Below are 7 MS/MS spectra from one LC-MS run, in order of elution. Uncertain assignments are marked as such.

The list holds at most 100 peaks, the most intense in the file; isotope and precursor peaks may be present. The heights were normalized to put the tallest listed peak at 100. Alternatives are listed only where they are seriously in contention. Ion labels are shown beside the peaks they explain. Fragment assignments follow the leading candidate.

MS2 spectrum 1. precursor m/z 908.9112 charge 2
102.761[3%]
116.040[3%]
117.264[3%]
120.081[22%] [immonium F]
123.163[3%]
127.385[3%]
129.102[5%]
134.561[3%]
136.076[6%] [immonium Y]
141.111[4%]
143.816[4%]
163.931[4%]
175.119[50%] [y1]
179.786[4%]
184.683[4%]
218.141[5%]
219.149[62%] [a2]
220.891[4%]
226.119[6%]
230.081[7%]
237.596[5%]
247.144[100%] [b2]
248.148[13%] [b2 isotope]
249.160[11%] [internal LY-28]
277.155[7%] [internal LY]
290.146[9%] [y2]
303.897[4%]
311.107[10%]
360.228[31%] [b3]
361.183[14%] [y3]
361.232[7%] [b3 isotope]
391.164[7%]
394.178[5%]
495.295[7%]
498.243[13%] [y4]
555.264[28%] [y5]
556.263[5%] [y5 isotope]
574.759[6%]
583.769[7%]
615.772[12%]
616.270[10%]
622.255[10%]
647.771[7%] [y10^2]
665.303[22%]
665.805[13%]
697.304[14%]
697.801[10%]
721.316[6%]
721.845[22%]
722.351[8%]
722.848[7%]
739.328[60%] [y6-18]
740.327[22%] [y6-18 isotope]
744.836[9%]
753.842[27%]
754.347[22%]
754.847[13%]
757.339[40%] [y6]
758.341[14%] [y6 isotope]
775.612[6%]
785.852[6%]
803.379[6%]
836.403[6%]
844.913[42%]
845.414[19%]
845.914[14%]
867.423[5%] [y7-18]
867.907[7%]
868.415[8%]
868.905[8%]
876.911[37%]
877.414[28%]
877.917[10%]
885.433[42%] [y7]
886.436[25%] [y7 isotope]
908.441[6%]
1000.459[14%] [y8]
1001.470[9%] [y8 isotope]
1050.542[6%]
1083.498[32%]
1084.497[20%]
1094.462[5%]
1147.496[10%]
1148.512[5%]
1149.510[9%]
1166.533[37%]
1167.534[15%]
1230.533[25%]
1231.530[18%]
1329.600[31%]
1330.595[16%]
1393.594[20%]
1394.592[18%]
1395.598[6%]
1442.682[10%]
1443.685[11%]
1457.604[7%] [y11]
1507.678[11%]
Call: FVLYMM(diox)DKW(ox)GHADR
Reliability: fairly confident, 90%

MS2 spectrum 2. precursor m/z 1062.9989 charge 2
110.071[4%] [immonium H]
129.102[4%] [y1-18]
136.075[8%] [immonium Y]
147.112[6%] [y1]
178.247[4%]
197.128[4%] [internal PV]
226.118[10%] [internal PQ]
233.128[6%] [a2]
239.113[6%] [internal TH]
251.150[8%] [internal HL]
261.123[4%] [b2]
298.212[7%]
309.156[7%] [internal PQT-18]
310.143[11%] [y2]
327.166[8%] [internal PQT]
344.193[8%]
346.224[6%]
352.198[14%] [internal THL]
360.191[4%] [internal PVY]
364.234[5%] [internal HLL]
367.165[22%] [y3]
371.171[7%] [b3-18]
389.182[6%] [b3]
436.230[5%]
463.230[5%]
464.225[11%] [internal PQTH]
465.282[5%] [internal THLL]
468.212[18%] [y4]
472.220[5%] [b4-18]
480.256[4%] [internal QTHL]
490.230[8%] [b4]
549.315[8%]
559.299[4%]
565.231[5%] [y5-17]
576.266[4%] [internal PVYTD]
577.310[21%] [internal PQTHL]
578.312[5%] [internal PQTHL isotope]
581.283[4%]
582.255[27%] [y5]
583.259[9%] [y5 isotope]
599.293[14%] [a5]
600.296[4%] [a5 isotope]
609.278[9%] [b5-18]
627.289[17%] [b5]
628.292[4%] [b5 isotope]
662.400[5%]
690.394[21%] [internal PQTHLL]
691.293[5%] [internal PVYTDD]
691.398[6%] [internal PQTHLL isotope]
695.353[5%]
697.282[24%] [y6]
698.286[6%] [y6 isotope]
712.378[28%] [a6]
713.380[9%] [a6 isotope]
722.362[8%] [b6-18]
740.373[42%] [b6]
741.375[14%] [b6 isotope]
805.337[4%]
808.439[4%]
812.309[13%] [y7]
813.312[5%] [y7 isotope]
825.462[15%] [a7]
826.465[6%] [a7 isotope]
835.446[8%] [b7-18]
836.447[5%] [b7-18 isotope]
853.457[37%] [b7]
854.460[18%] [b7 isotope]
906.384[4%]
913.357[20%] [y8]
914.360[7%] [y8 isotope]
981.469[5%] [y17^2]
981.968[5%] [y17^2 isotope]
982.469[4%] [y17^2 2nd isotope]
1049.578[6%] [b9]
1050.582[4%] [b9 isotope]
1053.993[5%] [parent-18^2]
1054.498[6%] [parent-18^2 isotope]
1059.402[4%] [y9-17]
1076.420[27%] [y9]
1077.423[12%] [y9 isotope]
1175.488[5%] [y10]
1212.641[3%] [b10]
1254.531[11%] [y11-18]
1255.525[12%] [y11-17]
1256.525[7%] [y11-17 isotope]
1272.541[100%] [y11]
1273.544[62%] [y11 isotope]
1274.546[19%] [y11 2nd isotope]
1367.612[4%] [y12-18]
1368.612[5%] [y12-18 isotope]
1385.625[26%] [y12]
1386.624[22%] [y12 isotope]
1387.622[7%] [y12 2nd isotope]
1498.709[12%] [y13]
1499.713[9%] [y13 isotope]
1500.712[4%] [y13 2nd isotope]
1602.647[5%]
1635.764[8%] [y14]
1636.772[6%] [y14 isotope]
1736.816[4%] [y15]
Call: YPQTHLLPVYTDDNTGM(diox)K
Reliability: fairly confident, 90%

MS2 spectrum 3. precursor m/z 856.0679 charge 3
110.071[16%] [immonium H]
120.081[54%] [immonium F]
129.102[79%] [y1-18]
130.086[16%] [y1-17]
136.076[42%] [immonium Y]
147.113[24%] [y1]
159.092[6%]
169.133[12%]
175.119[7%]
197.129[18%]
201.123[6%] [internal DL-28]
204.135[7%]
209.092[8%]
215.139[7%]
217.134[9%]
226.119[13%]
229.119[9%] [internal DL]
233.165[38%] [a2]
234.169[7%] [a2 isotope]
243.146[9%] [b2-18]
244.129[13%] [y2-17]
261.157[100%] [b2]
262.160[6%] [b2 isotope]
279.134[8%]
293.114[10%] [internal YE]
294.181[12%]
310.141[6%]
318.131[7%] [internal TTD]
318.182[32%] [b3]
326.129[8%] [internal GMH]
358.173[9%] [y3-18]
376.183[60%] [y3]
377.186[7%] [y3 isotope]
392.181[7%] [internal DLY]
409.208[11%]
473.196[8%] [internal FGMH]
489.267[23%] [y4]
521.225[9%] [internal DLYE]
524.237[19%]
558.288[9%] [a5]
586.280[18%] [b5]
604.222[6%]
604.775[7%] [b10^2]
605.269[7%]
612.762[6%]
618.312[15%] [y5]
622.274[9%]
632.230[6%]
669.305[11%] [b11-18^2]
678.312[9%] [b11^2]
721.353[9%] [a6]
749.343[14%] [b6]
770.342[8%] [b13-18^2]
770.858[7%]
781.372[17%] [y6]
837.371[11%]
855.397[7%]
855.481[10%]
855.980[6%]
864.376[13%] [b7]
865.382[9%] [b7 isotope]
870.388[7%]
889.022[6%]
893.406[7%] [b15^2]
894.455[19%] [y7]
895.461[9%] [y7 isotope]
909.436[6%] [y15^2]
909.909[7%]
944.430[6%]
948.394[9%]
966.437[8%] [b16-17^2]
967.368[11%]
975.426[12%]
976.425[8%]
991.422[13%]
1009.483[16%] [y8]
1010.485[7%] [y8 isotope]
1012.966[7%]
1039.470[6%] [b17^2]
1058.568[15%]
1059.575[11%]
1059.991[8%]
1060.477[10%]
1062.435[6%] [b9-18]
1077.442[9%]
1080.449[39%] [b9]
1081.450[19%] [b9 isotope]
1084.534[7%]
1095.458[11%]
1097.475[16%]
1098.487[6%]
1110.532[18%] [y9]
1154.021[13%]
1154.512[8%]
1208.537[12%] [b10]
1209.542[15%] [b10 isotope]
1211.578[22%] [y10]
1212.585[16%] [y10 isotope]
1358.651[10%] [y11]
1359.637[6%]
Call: IFGMHYDTDKFTTDLYEIN(deam)NK
Reliability: fairly confident, 90%
Alternatives: IFGMHYDTDKFTTDLYEINN(deam)K (doubtful, 10%)

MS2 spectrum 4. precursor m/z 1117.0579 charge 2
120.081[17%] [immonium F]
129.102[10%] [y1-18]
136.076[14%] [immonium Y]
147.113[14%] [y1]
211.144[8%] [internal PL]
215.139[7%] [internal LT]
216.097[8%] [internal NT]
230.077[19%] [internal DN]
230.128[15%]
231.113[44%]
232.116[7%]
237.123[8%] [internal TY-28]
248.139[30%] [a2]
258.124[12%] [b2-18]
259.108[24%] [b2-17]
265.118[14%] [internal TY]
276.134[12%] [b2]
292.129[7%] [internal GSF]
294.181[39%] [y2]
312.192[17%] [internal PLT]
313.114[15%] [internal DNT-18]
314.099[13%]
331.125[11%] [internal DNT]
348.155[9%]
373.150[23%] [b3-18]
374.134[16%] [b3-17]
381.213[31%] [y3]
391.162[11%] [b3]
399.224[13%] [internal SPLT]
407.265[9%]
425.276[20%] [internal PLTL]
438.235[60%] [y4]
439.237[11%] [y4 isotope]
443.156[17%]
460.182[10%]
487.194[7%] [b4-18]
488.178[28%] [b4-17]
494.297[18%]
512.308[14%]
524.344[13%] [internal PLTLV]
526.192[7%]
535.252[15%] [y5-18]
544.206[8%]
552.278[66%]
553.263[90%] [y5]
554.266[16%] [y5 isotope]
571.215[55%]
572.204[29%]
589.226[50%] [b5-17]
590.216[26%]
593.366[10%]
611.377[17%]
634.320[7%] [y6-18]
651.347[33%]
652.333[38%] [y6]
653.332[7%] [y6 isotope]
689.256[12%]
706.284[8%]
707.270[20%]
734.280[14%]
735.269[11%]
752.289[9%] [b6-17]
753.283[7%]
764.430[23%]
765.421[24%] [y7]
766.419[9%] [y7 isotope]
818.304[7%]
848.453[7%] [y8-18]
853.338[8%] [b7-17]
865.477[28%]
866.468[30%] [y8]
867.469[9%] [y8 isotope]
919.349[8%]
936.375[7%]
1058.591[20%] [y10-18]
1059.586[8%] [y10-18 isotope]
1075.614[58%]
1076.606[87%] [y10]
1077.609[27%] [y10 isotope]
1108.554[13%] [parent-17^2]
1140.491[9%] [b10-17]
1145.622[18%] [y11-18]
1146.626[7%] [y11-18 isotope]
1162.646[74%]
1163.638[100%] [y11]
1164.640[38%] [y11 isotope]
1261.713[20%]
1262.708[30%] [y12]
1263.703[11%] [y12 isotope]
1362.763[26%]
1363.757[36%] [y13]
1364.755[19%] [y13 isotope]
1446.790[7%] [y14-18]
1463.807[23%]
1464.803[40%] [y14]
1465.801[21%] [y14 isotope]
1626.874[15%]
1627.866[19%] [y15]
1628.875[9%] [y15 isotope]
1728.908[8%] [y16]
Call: QFDNTYTTVSPLTLVN(deam)GSFK
Reliability: tentative, 55%

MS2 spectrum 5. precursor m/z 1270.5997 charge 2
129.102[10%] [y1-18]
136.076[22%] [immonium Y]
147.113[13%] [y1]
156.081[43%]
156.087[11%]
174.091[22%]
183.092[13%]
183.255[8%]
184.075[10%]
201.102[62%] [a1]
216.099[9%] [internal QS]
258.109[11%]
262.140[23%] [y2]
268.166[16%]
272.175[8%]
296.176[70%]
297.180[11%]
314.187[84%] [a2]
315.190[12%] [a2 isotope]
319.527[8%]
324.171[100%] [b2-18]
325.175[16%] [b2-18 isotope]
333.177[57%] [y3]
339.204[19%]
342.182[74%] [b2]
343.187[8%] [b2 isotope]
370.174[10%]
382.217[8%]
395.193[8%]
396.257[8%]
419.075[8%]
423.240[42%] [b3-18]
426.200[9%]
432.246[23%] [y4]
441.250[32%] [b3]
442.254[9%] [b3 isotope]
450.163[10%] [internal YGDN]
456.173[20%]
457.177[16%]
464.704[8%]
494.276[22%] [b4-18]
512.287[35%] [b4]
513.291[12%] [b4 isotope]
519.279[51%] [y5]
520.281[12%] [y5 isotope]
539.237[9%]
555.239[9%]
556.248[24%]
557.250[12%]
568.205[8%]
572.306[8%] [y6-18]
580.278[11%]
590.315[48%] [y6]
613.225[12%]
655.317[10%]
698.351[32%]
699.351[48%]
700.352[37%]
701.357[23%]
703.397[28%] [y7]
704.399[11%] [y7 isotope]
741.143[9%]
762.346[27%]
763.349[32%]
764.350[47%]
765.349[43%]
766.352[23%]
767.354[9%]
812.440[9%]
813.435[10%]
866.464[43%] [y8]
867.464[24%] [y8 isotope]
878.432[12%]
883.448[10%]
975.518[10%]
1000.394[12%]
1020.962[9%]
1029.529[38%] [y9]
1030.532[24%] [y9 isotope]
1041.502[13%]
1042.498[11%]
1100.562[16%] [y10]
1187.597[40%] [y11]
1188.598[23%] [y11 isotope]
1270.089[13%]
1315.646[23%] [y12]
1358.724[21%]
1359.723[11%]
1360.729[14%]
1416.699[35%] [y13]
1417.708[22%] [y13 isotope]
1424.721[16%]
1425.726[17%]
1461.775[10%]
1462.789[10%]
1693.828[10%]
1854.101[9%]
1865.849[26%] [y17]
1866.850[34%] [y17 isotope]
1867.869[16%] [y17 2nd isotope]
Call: (ac)-WIVAYGDNYTQSAYYLASVADK
Reliability: leaning, 80%

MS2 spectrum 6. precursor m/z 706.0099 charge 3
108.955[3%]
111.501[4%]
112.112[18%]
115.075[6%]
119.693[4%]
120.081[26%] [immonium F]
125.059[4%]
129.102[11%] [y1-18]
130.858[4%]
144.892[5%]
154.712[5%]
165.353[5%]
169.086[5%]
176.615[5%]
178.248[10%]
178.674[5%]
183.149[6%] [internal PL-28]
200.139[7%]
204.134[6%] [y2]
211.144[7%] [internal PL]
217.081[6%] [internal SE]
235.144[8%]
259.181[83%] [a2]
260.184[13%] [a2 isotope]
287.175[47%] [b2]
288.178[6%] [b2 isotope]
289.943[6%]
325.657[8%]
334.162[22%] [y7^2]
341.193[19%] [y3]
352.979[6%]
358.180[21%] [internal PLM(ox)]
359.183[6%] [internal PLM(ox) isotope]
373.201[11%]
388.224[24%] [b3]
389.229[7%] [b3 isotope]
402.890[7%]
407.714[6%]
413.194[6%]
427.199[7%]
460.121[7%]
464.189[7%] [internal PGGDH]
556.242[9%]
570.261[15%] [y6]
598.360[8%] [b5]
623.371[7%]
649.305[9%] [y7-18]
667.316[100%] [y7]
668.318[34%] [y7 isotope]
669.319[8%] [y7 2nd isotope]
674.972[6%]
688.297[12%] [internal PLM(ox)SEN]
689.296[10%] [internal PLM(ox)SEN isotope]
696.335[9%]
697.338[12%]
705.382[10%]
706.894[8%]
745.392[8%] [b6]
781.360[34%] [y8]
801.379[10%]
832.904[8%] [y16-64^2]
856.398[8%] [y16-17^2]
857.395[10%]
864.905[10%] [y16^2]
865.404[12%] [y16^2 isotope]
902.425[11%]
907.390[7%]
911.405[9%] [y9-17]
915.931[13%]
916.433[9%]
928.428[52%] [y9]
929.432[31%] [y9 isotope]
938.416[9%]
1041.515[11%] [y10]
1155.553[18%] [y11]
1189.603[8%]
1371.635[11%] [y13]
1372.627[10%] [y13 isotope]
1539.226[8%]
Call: (+26)-FLTPLM(ox)SENIFNPGGDHGK
Reliability: fairly confident, 85%

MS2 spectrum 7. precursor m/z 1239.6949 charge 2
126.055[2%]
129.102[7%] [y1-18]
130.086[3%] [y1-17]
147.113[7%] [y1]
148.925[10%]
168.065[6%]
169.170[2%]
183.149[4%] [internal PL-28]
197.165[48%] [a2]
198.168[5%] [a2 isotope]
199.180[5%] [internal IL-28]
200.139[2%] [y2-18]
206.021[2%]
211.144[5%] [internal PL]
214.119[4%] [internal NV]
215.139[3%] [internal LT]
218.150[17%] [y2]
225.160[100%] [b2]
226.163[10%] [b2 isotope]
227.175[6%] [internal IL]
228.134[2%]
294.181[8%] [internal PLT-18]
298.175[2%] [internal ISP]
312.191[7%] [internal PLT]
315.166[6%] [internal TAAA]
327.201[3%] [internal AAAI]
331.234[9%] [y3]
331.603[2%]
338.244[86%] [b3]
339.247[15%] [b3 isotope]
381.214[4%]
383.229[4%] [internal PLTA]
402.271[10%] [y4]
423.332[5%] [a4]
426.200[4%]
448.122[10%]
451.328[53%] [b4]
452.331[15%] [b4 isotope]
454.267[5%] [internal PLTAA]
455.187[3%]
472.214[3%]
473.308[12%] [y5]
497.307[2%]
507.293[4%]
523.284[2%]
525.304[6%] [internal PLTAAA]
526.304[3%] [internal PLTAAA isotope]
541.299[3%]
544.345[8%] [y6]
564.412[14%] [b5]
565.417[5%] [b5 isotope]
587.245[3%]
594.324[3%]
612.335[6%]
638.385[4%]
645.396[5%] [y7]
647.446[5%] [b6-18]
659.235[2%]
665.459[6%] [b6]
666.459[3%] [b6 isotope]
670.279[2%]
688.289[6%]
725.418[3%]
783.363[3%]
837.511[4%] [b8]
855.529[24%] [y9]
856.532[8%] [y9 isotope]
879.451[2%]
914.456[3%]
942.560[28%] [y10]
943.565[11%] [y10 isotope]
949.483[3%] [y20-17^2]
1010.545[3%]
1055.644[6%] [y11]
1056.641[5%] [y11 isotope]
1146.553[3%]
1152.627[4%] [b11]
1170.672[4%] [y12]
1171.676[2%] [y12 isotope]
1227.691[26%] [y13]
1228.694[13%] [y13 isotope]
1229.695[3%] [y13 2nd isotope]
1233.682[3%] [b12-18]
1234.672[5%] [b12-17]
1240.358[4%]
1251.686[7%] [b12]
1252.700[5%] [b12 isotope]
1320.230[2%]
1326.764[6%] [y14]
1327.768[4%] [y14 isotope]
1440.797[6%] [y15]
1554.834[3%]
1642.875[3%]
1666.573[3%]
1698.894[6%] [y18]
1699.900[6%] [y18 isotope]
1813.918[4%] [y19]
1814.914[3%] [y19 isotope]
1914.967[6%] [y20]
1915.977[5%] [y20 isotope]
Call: (+26)-VVILLTDGSNNVGDISPLTAAAIAK
Reliability: fairly confident, 90%

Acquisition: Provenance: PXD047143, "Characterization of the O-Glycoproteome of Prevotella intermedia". Origin (species): Prevotella intermedia ATCC 25611 = DSM 20706. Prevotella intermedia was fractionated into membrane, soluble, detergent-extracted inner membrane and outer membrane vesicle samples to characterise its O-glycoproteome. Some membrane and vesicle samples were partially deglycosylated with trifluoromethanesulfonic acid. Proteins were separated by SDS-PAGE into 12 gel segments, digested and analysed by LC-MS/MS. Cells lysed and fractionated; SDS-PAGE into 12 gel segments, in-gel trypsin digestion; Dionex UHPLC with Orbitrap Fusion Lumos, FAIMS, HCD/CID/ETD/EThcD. Conditions of this sample: strain: ATCC 25611. Enzymatic digestion was performed using trypsin. Measurements were performed with Orbitrap Fusion Lumos as the instrument.